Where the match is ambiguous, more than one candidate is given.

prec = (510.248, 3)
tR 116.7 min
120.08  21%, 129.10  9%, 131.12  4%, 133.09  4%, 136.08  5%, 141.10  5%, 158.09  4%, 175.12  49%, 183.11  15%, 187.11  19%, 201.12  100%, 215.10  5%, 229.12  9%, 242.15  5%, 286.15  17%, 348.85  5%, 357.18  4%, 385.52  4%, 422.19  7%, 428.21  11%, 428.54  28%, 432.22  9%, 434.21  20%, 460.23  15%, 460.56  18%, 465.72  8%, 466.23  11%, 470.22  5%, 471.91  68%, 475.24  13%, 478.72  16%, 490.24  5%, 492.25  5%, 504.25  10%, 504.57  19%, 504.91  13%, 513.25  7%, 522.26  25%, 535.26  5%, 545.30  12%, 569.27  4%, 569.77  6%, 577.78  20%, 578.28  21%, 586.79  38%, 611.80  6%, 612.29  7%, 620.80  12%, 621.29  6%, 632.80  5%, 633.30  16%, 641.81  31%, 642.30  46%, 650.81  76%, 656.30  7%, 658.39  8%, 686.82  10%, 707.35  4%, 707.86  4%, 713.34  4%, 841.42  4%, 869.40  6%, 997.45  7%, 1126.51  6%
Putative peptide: no reliable match
Precursor neutral mass: 1527.722 Da

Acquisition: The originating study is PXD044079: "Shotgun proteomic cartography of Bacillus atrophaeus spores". The sample was taken from Bacillus atrophaeus ATCC 9372. Recorded for this sample: strain: ATCC 9372; material: spores; extract: SDS-PAGE single band, trypsin digest. Proteolysis: trypsin. Recorded on Q Exactive HF.